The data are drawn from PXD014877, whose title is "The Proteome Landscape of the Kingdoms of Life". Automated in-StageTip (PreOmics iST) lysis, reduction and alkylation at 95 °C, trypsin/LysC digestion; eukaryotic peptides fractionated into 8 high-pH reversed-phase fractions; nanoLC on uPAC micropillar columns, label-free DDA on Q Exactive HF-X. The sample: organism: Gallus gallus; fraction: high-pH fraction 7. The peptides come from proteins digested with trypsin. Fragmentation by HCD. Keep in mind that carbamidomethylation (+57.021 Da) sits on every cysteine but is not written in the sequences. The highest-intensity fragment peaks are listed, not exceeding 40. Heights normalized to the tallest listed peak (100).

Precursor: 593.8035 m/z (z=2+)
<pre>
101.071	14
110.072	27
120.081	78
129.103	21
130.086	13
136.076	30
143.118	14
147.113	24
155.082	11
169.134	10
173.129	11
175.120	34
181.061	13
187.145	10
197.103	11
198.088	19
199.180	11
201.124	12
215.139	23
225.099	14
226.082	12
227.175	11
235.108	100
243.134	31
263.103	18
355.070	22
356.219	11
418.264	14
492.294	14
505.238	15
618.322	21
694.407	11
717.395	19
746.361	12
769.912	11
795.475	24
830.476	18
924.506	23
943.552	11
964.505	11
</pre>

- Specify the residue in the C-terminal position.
  That is lysine (K).

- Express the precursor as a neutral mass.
  Evaluating 2 × (m/z − 1.00728) gives 1185.592 Da.

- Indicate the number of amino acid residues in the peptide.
  10 residues in total.

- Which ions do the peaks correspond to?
  147.11 y1; 418.26 y4; 694.41 y6; 795.48 y7; 924.51 y8; 263.10 b2; 129.10 y1-H2O; 130.09 y1-NH3; 235.11 a2; 187.15 internal TL-CO; 215.14 internal TL; 120.08 imm(F); 136.08 imm(Y)

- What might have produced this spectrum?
  DFETYLGTLK (99%)